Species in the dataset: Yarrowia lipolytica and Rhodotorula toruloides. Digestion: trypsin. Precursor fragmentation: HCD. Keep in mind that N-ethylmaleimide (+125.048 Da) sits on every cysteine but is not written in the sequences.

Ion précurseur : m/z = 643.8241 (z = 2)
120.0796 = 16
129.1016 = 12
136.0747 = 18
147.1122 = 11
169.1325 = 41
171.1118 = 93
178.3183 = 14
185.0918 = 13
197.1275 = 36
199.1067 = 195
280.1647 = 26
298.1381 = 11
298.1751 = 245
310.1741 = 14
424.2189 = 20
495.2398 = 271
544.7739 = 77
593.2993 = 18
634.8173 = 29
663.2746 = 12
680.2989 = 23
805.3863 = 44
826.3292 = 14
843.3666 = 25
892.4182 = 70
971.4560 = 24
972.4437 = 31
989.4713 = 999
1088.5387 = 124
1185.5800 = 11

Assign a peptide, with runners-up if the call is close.
1) TPVPSYFANYK	0.99

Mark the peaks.
y1+: 147.11
y2+: 310.17
y3+: 424.22
y6+: 805.39
y7+: 892.42
y8+: 989.47
y8++: 495.24
y9+: 1088.54
y9++: 544.77
y10+: 1185.58
y10++: 593.30
b2+: 199.11
b3+: 298.18
y1-H2O+: 129.10
y8-H2O+: 971.46
y8-NH3+: 972.44
b3-H2O+: 280.16
a2+: 171.11
prec-H2O++: 634.82
int. PV-CO: 169.13
int. PS: 185.09
int. PV: 197.13
int. PSYFAN: 680.30
immonium F: 120.08
immonium Y: 136.07

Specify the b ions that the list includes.
b2 and b3.

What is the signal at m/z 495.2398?
m/z 495.2398 is y8++: the last 8 residues (PSYFANYK), charge 2+.